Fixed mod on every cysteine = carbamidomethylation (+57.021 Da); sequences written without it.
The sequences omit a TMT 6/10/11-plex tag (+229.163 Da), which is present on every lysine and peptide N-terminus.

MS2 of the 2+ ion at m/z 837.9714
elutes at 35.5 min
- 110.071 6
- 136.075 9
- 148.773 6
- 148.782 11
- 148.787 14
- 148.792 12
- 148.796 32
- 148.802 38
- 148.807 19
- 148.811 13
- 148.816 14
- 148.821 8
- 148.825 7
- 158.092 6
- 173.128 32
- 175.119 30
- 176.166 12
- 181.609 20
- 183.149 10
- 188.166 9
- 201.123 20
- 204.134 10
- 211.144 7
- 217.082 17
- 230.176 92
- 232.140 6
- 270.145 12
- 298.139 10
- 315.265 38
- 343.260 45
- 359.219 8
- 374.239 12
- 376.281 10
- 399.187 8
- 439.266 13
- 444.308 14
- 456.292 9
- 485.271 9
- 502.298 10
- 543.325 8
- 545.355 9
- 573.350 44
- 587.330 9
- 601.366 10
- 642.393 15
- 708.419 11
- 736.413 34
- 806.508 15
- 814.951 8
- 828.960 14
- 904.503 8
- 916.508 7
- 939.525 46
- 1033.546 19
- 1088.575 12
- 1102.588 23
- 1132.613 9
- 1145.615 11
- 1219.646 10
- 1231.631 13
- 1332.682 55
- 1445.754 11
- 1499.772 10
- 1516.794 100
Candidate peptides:
#1 ITEYPAEVSPLAR | 99%
Modifications: only the fixed ones; Matched intensity: 43%; Bond coverage: 9 of 12; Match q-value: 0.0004; Precursor neutral mass: 1673.928 Da; Order taken from the database: P5-A6, P10-A12
Identified fragments: imm Y at 136.075, y1-NH3 at 158.092, y1 at 175.119, PL-CO internal at 183.149, PL internal at 211.144, PAE internal at 298.139, a1 at 315.265, b1 at 343.260, y4-NH3 at 439.266, b2 at 444.308, y4 at 456.292, y5 at 543.325, a3 at 545.355, b3 at 573.350, y6 at 642.393, a4 at 708.419, b4 at 736.413, prec-H2O²⁺ at 828.960, b6 at 904.503, y9 at 939.525, b7 at 1033.546, y10 at 1102.588, b8 at 1132.613, b9 at 1219.646, y11 at 1231.631, y12 at 1332.682

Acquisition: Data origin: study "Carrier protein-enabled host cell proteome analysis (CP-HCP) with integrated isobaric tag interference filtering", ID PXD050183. The sample derives from Escherichia coli. The protease used was trypsin. Data were collected with HCD fragmentation on Orbitrap Fusion.